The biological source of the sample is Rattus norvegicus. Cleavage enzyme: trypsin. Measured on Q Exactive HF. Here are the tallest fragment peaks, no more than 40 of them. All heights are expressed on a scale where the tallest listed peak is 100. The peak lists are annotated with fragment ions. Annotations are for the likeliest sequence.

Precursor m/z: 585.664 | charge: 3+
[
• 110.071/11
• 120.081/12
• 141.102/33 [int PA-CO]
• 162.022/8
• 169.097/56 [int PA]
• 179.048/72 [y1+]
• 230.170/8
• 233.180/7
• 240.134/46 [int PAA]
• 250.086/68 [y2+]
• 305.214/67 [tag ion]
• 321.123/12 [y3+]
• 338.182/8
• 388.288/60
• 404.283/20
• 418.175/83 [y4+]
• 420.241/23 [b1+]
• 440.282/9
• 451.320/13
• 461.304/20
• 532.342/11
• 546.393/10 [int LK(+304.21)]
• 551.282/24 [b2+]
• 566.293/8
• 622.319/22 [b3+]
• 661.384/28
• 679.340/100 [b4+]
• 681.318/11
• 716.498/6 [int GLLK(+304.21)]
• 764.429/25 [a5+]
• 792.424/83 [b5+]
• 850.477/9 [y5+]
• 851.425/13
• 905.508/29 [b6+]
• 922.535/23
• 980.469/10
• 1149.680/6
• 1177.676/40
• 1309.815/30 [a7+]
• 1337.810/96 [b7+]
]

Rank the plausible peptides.
(+304.21)-DMAGLLK(+304.21)PAAC(+57.02) (confidence 0.99)

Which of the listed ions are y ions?
y1, y2, y3, y4 and y5.